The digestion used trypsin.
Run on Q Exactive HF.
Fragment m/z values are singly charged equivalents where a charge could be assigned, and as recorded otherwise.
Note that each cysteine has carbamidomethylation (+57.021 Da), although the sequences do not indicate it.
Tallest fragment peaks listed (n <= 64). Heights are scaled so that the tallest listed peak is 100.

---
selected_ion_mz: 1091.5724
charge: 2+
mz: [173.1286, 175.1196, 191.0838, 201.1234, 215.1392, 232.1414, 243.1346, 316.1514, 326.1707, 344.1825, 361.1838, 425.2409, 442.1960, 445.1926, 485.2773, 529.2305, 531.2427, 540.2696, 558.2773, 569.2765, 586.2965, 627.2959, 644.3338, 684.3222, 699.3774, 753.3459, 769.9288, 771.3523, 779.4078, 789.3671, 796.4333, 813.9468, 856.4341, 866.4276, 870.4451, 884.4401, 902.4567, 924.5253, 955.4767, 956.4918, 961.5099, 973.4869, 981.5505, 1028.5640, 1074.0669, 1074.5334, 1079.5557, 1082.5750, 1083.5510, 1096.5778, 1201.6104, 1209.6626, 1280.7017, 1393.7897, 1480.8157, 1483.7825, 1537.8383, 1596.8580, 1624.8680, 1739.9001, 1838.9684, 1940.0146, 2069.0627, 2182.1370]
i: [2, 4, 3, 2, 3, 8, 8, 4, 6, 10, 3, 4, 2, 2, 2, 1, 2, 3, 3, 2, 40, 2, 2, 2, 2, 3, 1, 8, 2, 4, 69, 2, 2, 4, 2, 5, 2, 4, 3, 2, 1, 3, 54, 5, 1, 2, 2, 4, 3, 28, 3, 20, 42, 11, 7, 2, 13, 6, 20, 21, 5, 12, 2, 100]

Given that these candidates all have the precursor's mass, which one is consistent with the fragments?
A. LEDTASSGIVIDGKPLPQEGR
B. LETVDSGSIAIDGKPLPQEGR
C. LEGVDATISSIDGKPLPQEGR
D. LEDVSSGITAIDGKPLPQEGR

LETVDSGSIAIDGKPLPQEGR (B).

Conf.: near certain
Labelled peaks: 2182.1370 is parent, 796.4333 is y_7, 981.5505 is y_9, 1280.7017 is y_12, 586.2965 is y_5, 1096.5778 is y_10, 1739.9001 is y_17, 1209.6626 is y_11, 1624.8680 is y_16, 1537.8383 is y_15, 1940.0146 is y_19, 1393.7897 is y_13, 344.1825 is b_3, 771.3523 is b_8-H2O, 243.1346 is b_2, 232.1414 is y_2, 1480.8157 is y_14, 326.1707 is b_3-H2O, 1596.8580 is b_16, 884.4401 is b_9-H2O, 1838.9684 is y_18, 425.2409 is b_4-H2O, 789.3671 is b_8, 924.5253 is y_8, 1082.5750 is parent-H2O++, 175.1196 is y_1, 316.1514 is int. TVD, 973.4869 is b_10, 558.2773 is b_5, 215.1392 is a_2, 361.1838 is y_3, 955.4767 is b_10-H2O, 540.2696 is b_5-H2O, 870.4451 is y_17++, 627.2959 is b_6-H2O, 699.3774 is y_6, 684.3222 is b_7-H2O, 201.1234 is int. TV, 902.4567 is b_9, 1079.5557 is y_10-NH3, 445.1926 is int. ETVD, 173.1286 is int. TV-CO, 2069.0627 is y_20, 779.4078 is y_7-NH3, 961.5099 is y_19-H2O++